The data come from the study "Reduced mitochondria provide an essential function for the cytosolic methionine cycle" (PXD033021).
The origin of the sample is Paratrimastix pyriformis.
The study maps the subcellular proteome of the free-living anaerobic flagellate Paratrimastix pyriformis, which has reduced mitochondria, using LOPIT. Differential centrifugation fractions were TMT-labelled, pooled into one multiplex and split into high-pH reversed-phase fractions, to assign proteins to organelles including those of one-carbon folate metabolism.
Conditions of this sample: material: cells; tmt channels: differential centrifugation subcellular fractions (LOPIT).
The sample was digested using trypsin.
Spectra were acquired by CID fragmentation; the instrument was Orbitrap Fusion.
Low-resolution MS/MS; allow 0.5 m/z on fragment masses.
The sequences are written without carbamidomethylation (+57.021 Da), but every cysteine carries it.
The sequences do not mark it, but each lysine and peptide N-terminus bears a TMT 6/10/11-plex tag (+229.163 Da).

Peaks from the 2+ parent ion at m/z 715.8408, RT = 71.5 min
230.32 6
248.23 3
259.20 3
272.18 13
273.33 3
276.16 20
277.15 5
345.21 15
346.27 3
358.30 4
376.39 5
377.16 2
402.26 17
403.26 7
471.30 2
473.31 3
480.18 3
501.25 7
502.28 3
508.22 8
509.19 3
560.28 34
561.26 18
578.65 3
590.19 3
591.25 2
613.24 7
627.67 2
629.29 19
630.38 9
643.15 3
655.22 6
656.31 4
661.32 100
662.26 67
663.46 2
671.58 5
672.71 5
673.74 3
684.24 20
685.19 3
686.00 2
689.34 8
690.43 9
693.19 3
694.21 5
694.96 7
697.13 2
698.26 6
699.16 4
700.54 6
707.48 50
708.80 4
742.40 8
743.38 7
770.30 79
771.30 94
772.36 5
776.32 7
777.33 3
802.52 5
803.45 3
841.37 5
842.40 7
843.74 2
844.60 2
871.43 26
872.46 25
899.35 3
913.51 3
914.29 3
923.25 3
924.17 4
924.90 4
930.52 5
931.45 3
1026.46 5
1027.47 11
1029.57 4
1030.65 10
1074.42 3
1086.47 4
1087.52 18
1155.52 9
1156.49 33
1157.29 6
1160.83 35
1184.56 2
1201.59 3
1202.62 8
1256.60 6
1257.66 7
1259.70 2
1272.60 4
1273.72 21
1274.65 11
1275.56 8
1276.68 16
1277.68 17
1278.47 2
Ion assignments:
y2+ +TR	276.16
y5+ +GQE	590.19
y6+ +A	661.32
y7+ +D	776.32
y9+ +YF	1086.47
b1+ +D	345.21
b2+ +Y	508.22
b3+ +F	655.22
b4+ +D	770.30
b5+ +A	841.37
b7+ +GQ	1026.46
b8+ +E	1155.52
b9+ +T	1256.60
y2-NH3+	259.20
a2+	480.18
a4+	742.40
b2+ M+1	509.19
y7+ M+1	777.33
Call: DYFDAGQETR
Est. probability: 99%
Competing matches: none close
Mods: only the fixed ones
Calculated monoisotopic mass: 1429.6677 Da
Protein: 4Fe-4S dicluster domain-containing protein (PAPYR_4505, A0ABQ8UKW8)
Organism: Paratrimastix pyriformis
Neutral mass: 1429.667 Da
Residues whose order the peaks leave open: G6-Q7